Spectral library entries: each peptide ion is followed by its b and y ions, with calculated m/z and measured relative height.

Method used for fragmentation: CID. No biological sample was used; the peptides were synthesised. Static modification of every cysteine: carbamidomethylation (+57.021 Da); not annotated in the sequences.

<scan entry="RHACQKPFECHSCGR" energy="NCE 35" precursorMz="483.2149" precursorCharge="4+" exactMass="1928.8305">
<mz_values>175.119 232.140 240.105 263.121 294.167 308.635 327.150 365.204 383.824 388.650 391.198 392.171 426.522 438.866 439.724 453.171 469.208 479.203 513.259 522.552 525.235 526.705 546.231 566.906 575.232 577.780 585.914 591.917 616.262 639.279 653.294 657.795 776.293 781.389 905.335</mz_values>
<intensity_values>2 3 6 2 6 3 3 12 14 33 13 14 3 4 4 5 8 14 7 3 10 9 5 30 100 35 7 5 7 5 28 11 3 6 4</intensity_values>
<annotation>"y1" "y2" "y4^2" "b4^2" "b2" "y5^2" "b5^2" "b3" "y9^3" "y6^2" "b6^2" "y3" "y10^3" "b10^3" "b7^2" "y7^2" "y11^3" "y4" "b8^2" "y12^3" "b4" "y8^2" "y13^3" "b13^3" "y9^2" "b9^2" "b14^3" "y14^3" "y5" "y10^2" "b5" "b10^2" "y6" "b6" "y7"</annotation>
</scan>

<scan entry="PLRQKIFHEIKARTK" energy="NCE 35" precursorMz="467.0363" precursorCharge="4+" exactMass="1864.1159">
<mz_values>211.144 248.160 295.189 302.200 312.203 328.198 340.875 358.742 367.245 368.745 377.221 383.889 404.262 414.915 421.584 423.264 442.279 457.614 475.299 487.961 491.793 495.304 510.809 539.995 552.334 565.327 573.677 575.330 590.028 603.394 621.870 623.399 631.872 695.919 716.478 736.483 845.520 883.551</mz_values>
<intensity_values>2 2 8 6 23 2 5 91 5 25 5 25 3 22 20 6 8 12 34 3 15 3 20 5 9 57 14 100 51 38 17 22 17 3 8 3 5 2</intensity_values>
<annotation>"b2" "y2" "b7^3" "y5^2" "b5^2" "y8^3" "b8^3" "y6^2" "b3" "b6^2" "y9^3" "b9^3" "y3" "y10^3" "b10^3" "y7^2" "b7^2" "y11^3" "y4" "b12^3" "y8^2" "b4" "b8^2" "b13^3" "y13^3" "y9^2" "b14^3" "b9^2" "y14^3" "y5" "y10^2" "b5" "b10^2" "b11^2" "y6" "b6" "y7" "b7"</annotation>
</scan>

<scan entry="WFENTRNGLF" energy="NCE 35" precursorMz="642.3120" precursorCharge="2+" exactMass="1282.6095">
<mz_values>279.170 303.672 334.155 336.192 450.235 463.198 474.720 475.738 503.230 549.272 559.773 577.241 606.336 678.288 707.383 821.426 834.389 948.432 950.469 1005.454 1097.537 1118.538</mz_values>
<intensity_values>8 3 30 2 5 14 2 3 11 8 100 8 17 3 15 33 23 6 91 11 10 15</intensity_values>
<annotation>"y2" "y5^2" "b2" "y3" "y4" "b3" "b7^2" "y8^2" "b8^2" "y9^2" "b9^2" "b4" "y5" "b5" "y6" "y7" "b6" "b7" "y8" "b8" "y9" "b9"</annotation>
</scan>

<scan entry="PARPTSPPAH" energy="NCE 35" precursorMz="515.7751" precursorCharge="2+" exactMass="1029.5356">
<mz_values>156.077 227.114 324.167 325.198 354.195 402.722 421.219 422.251 431.730 438.240 467.249 508.251 523.299 609.299 610.331 706.352 707.383 804.436 862.453 875.473</mz_values>
<intensity_values>17 1 7 13 8 13 34 8 5 11 4 3 3 1 29 15 6 1 1 100</intensity_values>
<annotation>"y1" "y2" "y3" "b3" "b7^2" "b8^2" "y4" "b4" "y8^2" "b9^2" "y9^2" "y5" "b5" "y6" "b6" "y7" "b7" "b8" "y8" "b9"</annotation>
</scan>

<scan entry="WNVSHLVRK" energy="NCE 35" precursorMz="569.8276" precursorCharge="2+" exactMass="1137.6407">
<mz_values>301.130 303.214 326.716 370.232 400.198 402.282 419.767 476.788 487.230 496.775 515.366 624.289 652.425 737.373 739.457 836.441 838.526 952.569 992.542</mz_values>
<intensity_values>50 13 4 6 15 20 22 35 7 80 28 7 41 17 100 15 52 7 7</intensity_values>
<annotation>"b2" "y2" "y5^2" "y6^2" "b3" "y3" "y7^2" "y8^2" "b4" "b8^2" "y4" "b5" "y5" "b6" "y6" "b7" "y7" "y8" "b8"</annotation>
</scan>

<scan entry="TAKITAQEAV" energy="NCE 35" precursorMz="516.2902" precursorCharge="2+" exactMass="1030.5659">
<mz_values>173.092 189.123 301.187 318.166 357.711 414.271 422.232 430.248 446.225 457.751 586.356 618.309 714.414 731.393 843.457 859.488 914.494</mz_values>
<intensity_values>3 3 4 5 1 7 9 2 5 100 6 4 12 5 9 4 10</intensity_values>
<annotation>"b2" "y2" "b3" "y3" "b7^2" "b4" "b8^2" "y8^2" "y4" "b9^2" "b6" "y6" "b7" "y7" "b8" "y8" "b9"</annotation>
</scan>

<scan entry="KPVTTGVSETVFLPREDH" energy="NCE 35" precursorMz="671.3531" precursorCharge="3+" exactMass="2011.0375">
<mz_values>226.155 271.104 325.223 327.154 383.696 400.146 426.271 450.245 457.230 500.769 506.764 527.319 550.303 556.247 557.288 584.340 621.809 623.838 653.300 665.325 683.409 714.859 728.906 743.370 766.384 770.441 793.894 806.956 844.418 871.478 893.952 899.483 913.453 928.991 942.479 1000.531 1012.521 1099.599 1113.569 1246.668 1329.643 1359.752</mz_values>
<intensity_values>3 6 4 12 8 2 4 1 27 8 10 7 8 6 17 3 7 8 100 6 11 2 1 8 41 4 11 4 28 27 19 11 80 71 61 15 10 18 4 8 2 3</intensity_values>
<annotation>"b2" "y2" "b3" "y5^2" "y6^2" "y3" "b4" "b9^2" "y7^2" "b10^2" "y8^2" "b5" "b11^2" "y4" "y9^2" "b6" "y10^2" "b12^2" "y5" "y11^2" "b7" "y12^2" "b14^2" "y13^2" "y6" "b8" "y14^2" "b15^2" "y15^2" "b16^2" "y16^2" "b9" "y7" "b17^2" "y17^2" "b10" "y8" "b11" "y9" "b12" "y11" "b13"</annotation>
</scan>

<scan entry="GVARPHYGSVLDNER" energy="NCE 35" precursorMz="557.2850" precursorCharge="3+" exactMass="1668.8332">
<mz_values>175.119 228.134 241.148 267.119 304.162 309.677 323.661 373.196 384.235 391.209 416.712 418.204 419.720 445.222 463.236 481.288 512.770 526.754 533.231 569.312 595.283 618.347 626.825 643.810 646.315 683.847 721.860 745.384 748.368 757.379 781.410 806.913 832.416 838.432 889.437 925.464 1024.532 1052.501</mz_values>
<intensity_values>4 2 1 3 2 26 3 5 12 54 5 34 59 3 74 7 72 40 60 15 3 76 40 13 100 7 12 27 29 84 7 4 28 8 50 4 4 9</intensity_values>
<annotation>"y1" "b3" "b5^2" "y4^2" "y2" "b6^2" "y5^2" "y6^2" "b4" "b7^2" "y7^2" "y3" "b8^2" "y8^2" "b9^2" "b5" "b10^2" "y9^2" "y4" "b11^2" "y10^2" "b6" "b12^2" "y11^2" "y5" "b13^2" "y12^2" "y6" "b14^2" "y13^2" "b7" "y14^2" "y7" "b8" "y8" "b9" "b10" "y9"</annotation>
</scan>

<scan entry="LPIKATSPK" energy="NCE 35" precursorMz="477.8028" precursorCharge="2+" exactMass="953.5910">
<mz_values>211.144 226.665 244.166 316.192 324.228 331.198 372.734 421.261 432.245 452.323 503.282 523.360 624.408 631.377 711.440 744.461 808.493 841.514</mz_values>
<intensity_values>8 2 4 2 3 3 7 100 3 4 14 1 2 22 6 20 2 6</intensity_values>
<annotation>"b2" "b4^2" "y2" "y6^2" "b3" "y3" "y7^2" "y8^2" "y4" "b4" "y5" "b5" "b6" "y6" "b7" "y7" "b8" "y8"</annotation>
</scan>

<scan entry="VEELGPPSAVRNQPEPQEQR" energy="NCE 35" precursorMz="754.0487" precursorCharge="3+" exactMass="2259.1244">
<mz_values>229.118 358.161 442.217 471.245 528.266 641.318 657.331 689.360 690.853 722.372 726.371 802.407 818.414 866.940 880.441 883.427 895.451 951.993 979.509 1016.514</mz_values>
<intensity_values>3 8 2 7 10 4 5 6 4 2 1 3 5 100 1 8 86 25 2 27</intensity_values>
<annotation>"b2" "b3" "y7^2" "b4" "b5" "y10^2" "y5" "b13^2" "y11^2" "b7" "y12^2" "b15^2" "y14^2" "y15^2" "b9" "y7" "y16^2" "y17^2" "b10" "y18^2"</annotation>
</scan>

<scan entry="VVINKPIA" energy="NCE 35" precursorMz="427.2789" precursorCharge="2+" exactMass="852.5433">
<mz_values>199.144 300.192 312.228 328.211 377.745 382.755 542.330 554.366 655.414 754.482 764.503</mz_values>
<intensity_values>35 2 6 7 1 14 17 2 100 3 6</intensity_values>
<annotation>"b2" "y3" "b3" "y6^2" "y7^2" "b7^2" "y5" "b5" "y6" "y7" "b7"</annotation>
</scan>

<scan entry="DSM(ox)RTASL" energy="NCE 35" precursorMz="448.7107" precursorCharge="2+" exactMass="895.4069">
<mz_values>132.102 203.066 219.134 253.605 274.164 290.171 304.129 339.647 347.681 350.102 383.163 391.219 506.203 547.320 607.250 678.288 694.355 765.320</mz_values>
<intensity_values>14 6 64 5 9 5 4 9 7 6 69 23 9 16 15 100 14 52</intensity_values>
<annotation>"y1" "b2" "y2" "b4^2" "y5^2" "y3" "b5^2" "b6^2" "y6^2" "b3" "b7^2" "y4" "b4" "y5" "b5" "b6" "y6" "b7"</annotation>
</scan>

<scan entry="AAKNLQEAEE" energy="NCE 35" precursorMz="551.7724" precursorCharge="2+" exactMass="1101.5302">
<mz_values>271.176 277.103 348.140 378.206 385.219 413.725 477.183 478.246 480.735 498.303 516.254 605.241 626.362 718.325 755.405 826.442 832.368 955.484 960.463</mz_values>
<intensity_values>5 24 21 5 5 13 55 100 11 36 5 29 73 3 45 81 15 78 10</intensity_values>
<annotation>"b3" "y2" "y3" "b7^2" "b4" "b8^2" "y4" "b9^2" "y8^2" "b5" "y9^2" "y5" "b6" "y6" "b7" "b8" "y7" "b9" "y8"</annotation>
</scan>

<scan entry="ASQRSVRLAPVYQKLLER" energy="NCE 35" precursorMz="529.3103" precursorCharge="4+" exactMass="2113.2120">
<mz_values>175.119 265.668 287.135 304.162 323.858 329.716 356.209 382.561 393.745 417.246 449.764 475.277 485.283 486.272 495.968 558.002 566.665 573.338 583.344 604.360 610.035 647.374 658.425 665.398 728.905 785.438 786.483 792.952 849.494 949.547</mz_values>
<intensity_values>7 2 2 5 2 5 1 2 4 32 1 4 11 6 2 2 29 4 100 5 1 11 30 83 90 2 7 22 1 1</intensity_values>
<annotation>"y1" "y4^2" "b3" "y2" "b9^3" "y5^2" "b10^3" "y9^3" "y6^2" "y3" "b8^2" "y7^2" "b9^2" "b13^3" "y12^3" "y14^3" "b15^3" "y9^2" "b11^2" "b16^3" "y15^3" "b17^3" "y5" "y11^2" "b13^2" "b7" "y6" "b14^2" "b15^2" "y7"</annotation>
</scan>